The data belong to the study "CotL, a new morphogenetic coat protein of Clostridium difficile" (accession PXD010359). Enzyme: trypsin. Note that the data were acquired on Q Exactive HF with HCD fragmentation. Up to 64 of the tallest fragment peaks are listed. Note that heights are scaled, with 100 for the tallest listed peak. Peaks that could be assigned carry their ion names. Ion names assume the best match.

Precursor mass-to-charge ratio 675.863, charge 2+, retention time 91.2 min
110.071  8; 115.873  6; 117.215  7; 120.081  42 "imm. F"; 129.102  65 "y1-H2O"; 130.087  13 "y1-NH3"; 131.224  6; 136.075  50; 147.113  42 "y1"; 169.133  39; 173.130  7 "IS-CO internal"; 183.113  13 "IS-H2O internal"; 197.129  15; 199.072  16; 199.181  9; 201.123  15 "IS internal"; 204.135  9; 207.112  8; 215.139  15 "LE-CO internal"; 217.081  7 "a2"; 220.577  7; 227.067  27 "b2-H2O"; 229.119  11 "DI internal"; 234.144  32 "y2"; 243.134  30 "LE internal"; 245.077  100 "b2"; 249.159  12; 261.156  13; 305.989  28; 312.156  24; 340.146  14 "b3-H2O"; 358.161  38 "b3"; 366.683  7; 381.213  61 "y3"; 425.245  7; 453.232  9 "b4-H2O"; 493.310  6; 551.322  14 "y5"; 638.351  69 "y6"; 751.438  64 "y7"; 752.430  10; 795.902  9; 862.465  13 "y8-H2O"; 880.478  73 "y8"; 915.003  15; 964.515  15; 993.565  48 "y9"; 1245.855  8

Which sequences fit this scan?
* EDILEISGIFSK (confidence 0.99)